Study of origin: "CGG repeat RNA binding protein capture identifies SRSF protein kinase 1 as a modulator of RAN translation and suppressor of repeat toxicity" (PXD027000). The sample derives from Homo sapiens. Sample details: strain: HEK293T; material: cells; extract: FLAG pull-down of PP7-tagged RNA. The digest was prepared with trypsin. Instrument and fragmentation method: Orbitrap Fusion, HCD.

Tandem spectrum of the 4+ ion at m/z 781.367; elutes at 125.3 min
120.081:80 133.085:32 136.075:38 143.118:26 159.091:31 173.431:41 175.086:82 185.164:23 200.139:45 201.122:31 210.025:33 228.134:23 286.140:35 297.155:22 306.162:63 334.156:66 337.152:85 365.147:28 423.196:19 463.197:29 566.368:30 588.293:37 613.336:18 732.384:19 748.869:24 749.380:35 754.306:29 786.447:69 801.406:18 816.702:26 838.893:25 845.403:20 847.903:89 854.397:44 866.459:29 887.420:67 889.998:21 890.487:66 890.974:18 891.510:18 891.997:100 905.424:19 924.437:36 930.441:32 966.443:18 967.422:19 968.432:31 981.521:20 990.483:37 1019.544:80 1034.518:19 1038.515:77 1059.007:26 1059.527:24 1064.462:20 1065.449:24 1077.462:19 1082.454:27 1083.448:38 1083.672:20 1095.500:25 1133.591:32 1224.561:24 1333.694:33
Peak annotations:
  120.08 imm(F)
  136.08 imm(Y)
  159.09 imm(W)
  286.14 internal GID
  306.16 a_2
  334.16 b_2
  463.20 b_3
  588.29 y_10++
  748.87 y_13++
  816.70 y_22+++
  838.89 y_15-H2O++
  847.90 y_15++
  854.40 y_23+++
  866.46 y_7
  887.42 y_24+++
  905.42 y_16++
  930.44 y_25+++
  990.48 y_18++
  1038.52 y_9
  1059.01 y_19++
  1224.56 y_22++
Sequences that fit:
1. FWEVISDEHGIDPTGTYHGDSDLQLER[Label:13C(6)] [90%]
Modified residues: a heavy SILAC label on R27
Elemental formula: C131[13C]6H198N36O48
Theoretical neutral mass: 3121.4361 Da
Share of listed intensity explained: 38%
Backbone bonds with an ion: 12 of 26